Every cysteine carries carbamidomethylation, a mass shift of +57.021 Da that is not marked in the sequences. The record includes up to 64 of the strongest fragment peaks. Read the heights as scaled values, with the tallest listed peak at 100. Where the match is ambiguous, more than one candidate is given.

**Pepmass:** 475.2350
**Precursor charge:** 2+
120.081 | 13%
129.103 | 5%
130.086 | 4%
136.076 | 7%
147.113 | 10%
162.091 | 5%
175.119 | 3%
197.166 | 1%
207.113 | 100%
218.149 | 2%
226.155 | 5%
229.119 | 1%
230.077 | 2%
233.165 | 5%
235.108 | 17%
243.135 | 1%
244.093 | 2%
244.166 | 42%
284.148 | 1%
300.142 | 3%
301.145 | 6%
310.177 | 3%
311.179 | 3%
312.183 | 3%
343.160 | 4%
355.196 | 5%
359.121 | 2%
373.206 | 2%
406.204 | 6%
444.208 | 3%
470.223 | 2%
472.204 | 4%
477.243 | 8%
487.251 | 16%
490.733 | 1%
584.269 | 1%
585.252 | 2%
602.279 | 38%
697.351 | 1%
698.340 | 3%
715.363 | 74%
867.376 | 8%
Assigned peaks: y1 +K at 147.11, y2 +P at 244.17, y3 +E at 373.21, y4 +N at 487.25, y5 +D at 602.28, y6 +I at 715.36, b2 +SF at 235.11, y1-18 at 129.10, y1-17 at 130.09, y2-18 at 226.16, y3-18 at 355.20, y4-17 at 470.22, y5-18 at 584.27, y5-17 at 585.25, y6-18 at 697.35, y6-17 at 698.34, a2 at 207.11, int ID at 229.12, int DN at 230.08, int NE at 244.09, int IDN at 343.16, int DNE at 359.12, int IDNE at 472.20, immonium F at 120.08
Call: SFIDNEPK
Match probability: 0.99
Not ruled out: none
Modified residues: none | Precursor error: +0.2 ppm | Matched intensity: 84% | Bonds covered: 6 of 7 | From protein: Uncharacterized protein LOC113509034 isoform X3 (LOC113509034, A0A7E5X655) | Protein positions: 338-345 | Organism: Trichoplusia ni | Observed mass: 948.455 Da | Stretches of unproven order: S1-F2

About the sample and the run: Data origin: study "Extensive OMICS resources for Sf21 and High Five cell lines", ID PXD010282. The study covers Spodoptera frugiperda and Trichoplusia ni. Conditions of this sample: strain: High Five; material: cells; extract: tryptic peptides, high pH reversed-phase prefractionated; method: MaxQuant Andromeda peak list, HCD FTMS. The protein sample was treated with trypsin for digestion. Where isotope peaks gave a fragment's charge, it was converted to its singly charged m/z.